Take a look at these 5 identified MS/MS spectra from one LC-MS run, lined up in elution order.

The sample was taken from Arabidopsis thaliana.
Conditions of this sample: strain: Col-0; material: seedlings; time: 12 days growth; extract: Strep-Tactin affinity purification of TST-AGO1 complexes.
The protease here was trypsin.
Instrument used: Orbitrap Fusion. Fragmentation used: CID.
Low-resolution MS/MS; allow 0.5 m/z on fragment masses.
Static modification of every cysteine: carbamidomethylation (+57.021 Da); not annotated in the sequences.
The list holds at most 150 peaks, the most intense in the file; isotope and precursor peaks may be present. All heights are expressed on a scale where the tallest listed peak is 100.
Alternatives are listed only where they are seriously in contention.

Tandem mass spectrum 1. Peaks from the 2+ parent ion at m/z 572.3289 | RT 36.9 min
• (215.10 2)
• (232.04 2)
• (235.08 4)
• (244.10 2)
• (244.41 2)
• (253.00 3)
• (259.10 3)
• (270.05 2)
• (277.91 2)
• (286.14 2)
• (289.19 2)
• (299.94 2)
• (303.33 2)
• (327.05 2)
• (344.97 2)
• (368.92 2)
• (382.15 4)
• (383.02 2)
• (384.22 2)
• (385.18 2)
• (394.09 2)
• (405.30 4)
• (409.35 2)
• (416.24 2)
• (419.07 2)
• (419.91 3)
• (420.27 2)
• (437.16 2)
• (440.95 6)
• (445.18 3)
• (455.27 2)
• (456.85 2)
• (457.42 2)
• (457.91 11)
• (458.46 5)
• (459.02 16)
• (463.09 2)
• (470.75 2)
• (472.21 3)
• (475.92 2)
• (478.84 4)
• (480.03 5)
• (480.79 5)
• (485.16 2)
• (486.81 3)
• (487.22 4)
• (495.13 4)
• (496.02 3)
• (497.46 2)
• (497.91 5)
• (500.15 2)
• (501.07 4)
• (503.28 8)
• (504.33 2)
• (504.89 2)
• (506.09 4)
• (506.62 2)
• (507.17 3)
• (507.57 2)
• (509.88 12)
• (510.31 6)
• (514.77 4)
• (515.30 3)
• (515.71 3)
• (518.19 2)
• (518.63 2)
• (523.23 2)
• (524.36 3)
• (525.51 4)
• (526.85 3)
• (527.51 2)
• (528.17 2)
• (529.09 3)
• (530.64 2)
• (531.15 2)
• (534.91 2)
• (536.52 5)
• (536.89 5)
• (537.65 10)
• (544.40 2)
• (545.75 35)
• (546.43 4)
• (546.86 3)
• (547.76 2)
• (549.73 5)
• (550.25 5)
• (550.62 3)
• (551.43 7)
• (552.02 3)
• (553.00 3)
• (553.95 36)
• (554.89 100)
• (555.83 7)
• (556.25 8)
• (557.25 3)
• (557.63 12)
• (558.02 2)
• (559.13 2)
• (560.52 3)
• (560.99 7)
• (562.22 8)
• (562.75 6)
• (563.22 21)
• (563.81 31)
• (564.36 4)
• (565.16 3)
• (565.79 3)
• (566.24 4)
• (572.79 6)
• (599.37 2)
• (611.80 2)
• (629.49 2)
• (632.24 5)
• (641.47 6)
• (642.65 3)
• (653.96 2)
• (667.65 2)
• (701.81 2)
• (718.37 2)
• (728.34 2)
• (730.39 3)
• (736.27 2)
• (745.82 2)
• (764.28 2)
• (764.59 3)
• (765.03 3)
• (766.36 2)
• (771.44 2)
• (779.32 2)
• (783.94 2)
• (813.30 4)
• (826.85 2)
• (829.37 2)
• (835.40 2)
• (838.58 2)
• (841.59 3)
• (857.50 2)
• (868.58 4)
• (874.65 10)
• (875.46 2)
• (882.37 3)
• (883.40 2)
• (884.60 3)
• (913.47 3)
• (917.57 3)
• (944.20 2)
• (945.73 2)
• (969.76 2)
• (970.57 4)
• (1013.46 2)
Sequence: LRELESLAGR 0.90
Matched peaks: 563.81 prec-H2O++, 874.65 y8, 641.47 b5, 841.59 b7, 875.46 y8 isotope

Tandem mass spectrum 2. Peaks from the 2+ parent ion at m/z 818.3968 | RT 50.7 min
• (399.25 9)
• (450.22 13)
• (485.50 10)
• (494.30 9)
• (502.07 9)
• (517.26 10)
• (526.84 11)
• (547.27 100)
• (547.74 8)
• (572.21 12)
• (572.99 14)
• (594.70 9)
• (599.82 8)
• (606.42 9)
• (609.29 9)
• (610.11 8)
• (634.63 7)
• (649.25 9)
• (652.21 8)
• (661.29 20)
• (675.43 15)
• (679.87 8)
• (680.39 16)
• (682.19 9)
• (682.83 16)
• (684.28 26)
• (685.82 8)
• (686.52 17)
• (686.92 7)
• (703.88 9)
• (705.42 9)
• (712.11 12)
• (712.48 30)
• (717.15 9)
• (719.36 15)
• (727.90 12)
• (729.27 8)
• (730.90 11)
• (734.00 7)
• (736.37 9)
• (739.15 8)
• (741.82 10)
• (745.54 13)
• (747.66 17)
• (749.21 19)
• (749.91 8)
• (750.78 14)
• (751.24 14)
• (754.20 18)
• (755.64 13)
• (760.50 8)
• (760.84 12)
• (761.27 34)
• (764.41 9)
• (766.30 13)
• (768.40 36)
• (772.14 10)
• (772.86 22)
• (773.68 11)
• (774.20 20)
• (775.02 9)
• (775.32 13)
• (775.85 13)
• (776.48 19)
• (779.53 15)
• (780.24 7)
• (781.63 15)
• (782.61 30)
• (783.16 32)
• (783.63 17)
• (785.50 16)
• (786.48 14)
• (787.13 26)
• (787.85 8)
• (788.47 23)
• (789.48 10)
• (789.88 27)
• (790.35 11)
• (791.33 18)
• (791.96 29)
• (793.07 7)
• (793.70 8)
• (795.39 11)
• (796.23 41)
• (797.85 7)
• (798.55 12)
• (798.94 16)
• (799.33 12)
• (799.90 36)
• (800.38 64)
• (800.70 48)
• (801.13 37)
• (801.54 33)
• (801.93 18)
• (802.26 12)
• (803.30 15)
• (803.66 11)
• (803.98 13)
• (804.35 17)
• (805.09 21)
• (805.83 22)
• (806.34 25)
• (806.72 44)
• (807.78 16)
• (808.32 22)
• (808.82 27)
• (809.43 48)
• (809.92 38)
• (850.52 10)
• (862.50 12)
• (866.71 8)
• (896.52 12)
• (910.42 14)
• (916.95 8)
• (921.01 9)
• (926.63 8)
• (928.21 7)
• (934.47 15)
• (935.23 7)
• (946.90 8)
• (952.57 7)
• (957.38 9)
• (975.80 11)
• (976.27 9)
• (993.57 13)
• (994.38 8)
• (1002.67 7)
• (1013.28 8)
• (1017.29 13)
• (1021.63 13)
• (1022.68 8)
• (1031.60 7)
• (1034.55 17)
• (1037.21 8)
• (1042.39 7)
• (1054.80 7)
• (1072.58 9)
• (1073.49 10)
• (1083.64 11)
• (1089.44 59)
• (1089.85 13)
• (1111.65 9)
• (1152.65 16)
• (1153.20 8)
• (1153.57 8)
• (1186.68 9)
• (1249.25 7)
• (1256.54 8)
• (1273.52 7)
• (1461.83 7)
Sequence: AVELAMSCLNPSSTR 0.99
Matched peaks: 547.27 y5, 1089.44 b10, 809.43 prec-H2O++, 783.16 y14++, 684.28 b7-H2O, 661.29 y6, 1152.65 y10, 934.47 y8, 1021.63 y9, 450.22 y4, 862.50 b8, 1186.68 b11, 957.38 b9-H2O, 1256.54 b12-NH3, 1022.68 y9 isotope, 1273.52 b12, 1461.83 b14

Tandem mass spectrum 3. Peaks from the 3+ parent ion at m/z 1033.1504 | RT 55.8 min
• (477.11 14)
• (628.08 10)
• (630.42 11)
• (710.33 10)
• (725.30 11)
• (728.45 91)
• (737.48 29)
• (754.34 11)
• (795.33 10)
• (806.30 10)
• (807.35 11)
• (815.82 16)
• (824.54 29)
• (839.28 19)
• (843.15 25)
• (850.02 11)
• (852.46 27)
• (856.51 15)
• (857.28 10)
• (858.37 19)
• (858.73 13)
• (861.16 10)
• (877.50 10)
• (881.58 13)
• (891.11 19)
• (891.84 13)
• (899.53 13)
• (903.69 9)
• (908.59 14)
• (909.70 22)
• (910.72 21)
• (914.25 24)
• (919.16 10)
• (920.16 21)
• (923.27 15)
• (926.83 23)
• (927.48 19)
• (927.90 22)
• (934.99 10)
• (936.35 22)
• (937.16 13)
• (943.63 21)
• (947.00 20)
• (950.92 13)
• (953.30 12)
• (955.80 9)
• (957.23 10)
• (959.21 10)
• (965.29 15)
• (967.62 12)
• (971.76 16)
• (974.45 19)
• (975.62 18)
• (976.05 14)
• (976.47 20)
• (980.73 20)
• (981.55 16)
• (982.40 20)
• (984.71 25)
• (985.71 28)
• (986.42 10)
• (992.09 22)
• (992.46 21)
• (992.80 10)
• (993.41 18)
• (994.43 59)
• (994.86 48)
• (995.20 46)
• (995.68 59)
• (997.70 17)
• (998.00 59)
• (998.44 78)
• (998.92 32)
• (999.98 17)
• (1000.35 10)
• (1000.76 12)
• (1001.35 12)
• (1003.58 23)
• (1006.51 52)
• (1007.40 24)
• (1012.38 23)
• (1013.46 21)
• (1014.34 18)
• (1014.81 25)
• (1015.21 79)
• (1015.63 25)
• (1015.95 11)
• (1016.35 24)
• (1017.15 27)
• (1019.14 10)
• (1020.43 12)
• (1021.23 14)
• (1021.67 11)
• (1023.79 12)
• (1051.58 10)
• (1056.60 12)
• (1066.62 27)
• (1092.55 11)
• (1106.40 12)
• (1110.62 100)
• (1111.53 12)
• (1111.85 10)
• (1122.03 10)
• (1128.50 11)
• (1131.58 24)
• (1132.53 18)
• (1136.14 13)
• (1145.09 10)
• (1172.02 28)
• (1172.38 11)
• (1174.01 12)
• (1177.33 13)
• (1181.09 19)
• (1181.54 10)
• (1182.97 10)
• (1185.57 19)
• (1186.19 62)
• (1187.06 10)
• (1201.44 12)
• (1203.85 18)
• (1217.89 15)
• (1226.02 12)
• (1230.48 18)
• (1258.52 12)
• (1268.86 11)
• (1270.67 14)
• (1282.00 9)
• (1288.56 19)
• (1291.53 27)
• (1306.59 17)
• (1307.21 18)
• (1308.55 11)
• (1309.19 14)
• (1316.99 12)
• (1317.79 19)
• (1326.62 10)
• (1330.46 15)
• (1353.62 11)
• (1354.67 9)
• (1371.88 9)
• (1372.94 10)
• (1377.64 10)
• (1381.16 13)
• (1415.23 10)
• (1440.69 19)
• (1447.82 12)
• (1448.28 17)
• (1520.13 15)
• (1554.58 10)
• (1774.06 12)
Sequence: SRDYTNPYLPVNQTAMDGSMQPALGADGK 0.99
Matched peaks: 1110.62 b9, 728.45 y8, 994.43 y20++, 737.48 b6, 1131.58 y12, 1181.09 y23++, 1185.57 b21++, 1306.59 b11, 856.51 y9, 1447.82 b27++, 1111.53 b9 isotope, 861.16 b15++, 1377.64 y14

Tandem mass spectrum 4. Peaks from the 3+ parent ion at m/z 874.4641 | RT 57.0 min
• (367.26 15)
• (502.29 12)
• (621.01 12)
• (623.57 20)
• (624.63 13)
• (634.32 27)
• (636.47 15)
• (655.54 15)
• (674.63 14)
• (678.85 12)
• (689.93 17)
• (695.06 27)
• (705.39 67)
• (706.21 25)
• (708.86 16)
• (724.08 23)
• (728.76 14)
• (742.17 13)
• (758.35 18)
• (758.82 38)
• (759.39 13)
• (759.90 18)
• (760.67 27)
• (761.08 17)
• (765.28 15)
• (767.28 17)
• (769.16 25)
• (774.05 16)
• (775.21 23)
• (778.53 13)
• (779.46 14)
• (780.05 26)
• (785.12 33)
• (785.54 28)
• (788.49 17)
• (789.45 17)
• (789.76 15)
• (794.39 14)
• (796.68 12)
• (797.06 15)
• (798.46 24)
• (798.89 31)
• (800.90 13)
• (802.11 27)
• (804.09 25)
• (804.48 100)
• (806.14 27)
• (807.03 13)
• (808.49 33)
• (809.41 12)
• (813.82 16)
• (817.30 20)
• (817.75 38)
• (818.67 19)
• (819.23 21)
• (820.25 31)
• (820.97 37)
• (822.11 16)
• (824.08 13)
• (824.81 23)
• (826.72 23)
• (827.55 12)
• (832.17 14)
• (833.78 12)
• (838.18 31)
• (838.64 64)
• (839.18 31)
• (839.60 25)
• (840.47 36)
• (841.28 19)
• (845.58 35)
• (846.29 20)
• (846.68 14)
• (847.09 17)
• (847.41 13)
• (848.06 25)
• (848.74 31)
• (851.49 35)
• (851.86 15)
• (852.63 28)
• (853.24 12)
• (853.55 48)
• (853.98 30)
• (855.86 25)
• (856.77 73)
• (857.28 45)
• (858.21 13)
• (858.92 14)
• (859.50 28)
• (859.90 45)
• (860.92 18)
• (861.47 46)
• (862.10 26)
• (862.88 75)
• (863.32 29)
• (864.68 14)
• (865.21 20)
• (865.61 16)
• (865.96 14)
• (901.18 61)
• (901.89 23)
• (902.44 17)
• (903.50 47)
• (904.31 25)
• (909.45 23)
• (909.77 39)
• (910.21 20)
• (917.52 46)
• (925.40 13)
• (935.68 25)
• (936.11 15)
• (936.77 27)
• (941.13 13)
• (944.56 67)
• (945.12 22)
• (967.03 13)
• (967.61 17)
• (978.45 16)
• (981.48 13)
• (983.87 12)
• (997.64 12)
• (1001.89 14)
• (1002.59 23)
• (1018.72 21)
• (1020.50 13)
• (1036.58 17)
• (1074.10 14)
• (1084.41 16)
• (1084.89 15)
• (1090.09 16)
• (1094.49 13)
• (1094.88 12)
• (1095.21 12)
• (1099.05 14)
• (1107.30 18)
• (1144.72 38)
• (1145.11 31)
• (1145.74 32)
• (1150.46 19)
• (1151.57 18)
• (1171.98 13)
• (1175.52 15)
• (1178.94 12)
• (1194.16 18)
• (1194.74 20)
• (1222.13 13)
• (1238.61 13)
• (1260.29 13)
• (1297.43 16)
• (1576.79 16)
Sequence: AYVTDALSGGRLEENKLVAMSQLR 0.90
Matched peaks: 804.48 y7, 705.39 y6, 944.56 y17++, 901.18 y16++, 917.52 y8, 909.77 b17++, 1144.72 y21++, 634.32 y5, 706.21 y6 isotope, 1194.16 y22++, 1036.58 y19++, 1576.79 b15, 853.24 b16++

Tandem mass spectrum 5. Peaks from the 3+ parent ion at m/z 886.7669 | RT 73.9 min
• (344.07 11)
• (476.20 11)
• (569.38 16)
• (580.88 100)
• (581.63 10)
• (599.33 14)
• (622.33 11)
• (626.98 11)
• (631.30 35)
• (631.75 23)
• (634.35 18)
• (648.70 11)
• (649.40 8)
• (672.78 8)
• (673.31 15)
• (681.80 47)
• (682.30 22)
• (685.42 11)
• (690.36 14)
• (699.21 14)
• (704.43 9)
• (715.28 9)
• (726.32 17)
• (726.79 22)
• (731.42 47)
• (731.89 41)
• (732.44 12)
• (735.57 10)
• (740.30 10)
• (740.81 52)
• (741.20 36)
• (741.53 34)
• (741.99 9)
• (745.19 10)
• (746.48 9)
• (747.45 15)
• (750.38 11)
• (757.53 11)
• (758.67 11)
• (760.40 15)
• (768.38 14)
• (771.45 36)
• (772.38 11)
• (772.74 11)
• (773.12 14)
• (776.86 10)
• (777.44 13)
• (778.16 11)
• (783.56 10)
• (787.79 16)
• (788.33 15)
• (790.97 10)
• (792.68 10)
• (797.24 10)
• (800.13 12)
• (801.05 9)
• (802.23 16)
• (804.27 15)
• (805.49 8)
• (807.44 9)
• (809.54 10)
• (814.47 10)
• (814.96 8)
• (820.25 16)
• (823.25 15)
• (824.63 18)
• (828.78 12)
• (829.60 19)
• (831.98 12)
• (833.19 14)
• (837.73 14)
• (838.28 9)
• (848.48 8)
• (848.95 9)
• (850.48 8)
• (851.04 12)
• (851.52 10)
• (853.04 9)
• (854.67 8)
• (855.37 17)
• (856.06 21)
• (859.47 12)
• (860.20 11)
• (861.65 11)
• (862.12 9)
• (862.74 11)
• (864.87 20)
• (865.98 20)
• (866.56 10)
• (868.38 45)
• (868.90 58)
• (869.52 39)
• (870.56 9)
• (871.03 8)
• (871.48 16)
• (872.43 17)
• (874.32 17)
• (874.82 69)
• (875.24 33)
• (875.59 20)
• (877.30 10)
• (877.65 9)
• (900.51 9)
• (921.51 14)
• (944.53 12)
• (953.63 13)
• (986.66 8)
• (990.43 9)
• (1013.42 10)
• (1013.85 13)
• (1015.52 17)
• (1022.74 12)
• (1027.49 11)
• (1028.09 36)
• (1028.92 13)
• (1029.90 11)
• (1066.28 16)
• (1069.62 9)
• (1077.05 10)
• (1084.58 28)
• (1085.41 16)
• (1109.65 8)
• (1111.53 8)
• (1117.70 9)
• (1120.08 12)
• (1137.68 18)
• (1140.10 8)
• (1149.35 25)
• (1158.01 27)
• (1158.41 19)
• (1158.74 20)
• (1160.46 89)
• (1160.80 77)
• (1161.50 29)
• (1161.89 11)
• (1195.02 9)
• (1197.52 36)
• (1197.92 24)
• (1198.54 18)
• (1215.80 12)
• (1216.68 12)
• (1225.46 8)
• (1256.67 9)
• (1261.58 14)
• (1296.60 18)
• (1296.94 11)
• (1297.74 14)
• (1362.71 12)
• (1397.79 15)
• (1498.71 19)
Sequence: DLDPSGWELALVTTPSNDISAATER 0.99
Matched peaks: 580.88 y11++, 1160.46 y11, 731.42 y14++, 681.80 y13++, 1197.52 b11, 741.20 b14-H2O++, 771.45 b7, 631.30 y12++, 1084.58 b10, 1158.41 y22++, 1498.71 b14, 1296.60 b12, 634.35 y6, 1066.28 y20++, 1085.41 b10 isotope, 1397.79 b13, 747.45 y7, 1261.58 y12, 944.53 y18++, 1215.80 y23++, 1362.71 y13, 772.38 b7 isotope, 476.20 y4, 1013.42 b9 or b19++, 900.51 b8, 1109.65 y21++